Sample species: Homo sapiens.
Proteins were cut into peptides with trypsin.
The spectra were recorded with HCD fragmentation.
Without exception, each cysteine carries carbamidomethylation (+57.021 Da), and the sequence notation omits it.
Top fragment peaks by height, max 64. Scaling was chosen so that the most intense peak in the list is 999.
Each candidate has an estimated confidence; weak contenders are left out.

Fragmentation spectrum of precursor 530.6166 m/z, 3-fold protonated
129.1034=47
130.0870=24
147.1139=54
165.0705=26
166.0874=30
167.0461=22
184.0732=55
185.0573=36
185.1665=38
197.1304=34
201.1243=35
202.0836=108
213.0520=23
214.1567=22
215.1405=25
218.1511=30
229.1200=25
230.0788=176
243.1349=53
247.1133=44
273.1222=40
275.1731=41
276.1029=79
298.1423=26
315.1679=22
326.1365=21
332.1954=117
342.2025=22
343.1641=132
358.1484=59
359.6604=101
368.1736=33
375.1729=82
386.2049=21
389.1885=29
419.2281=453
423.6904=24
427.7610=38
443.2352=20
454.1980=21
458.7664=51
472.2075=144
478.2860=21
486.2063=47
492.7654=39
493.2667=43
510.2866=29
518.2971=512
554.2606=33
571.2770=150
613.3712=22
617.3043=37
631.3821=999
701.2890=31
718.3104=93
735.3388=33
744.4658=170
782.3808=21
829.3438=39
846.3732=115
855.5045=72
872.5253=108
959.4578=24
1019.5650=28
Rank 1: NDLEVM(+15.99)QILVSGGAK [0.99]
Modified residues: oxidation on M6
Elemental formula: C67H116N18O24S
Precursor error: +9.4 ppm
Source protein: Ankyrin repeat and SOCS box protein 2 (ASB2, Q96Q27)
Position in protein: 249-263
Taxon: Homo sapiens
Neutral mass: 1588.828 Da
Residues whose order the peaks leave open: N1-D2
Ions assigned: 147.1139: y(1) +K, 218.1511: y(2) +A, 275.1731: y(3) +G, 332.1954: y(4) +G, 419.2281: y(5) +S, 518.2971: y(6) +V, 631.3821: y(7) +L, 744.4658: y(8) +I, 872.5253: y(9) +Q, 1019.5650: y(10) +M(+15.99), 510.2866: y(10) 2+, 230.0788: b(2) +ND, 343.1641: b(3) +L, 472.2075: b(4) +E, 571.2770: b(5) +V, 718.3104: b(6) +M(+15.99), 846.3732: b(7) +Q, 959.4578: b(8) +I, 129.1034: y(1)-H2O, 130.0870: y(1)-NH3, 201.1243: y(2)-NH3, 613.3712: y(7)-H2O, 855.5045: y(9)-NH3, 427.7610: y(9)-H2O 2+, 478.2860: y(10)-CH4SO 2+, 213.0520: b(2)-NH3, 326.1365: b(3)-NH3, 454.1980: b(4)-H2O, 701.2890: b(6)-NH3, 829.3438: b(7)-NH3, 202.0836: a(2), 315.1679: a(3), 215.1405: internal LE-CO, 229.1200: internal DL, 243.1349: internal LE, 247.1133: internal VM(+15.99), 273.1222: internal SGGA, 276.1029: internal M(+15.99)Q, 342.2025: internal LEV, 375.1729: internal VM(+15.99)Q, 389.1885: internal M(+15.99)QI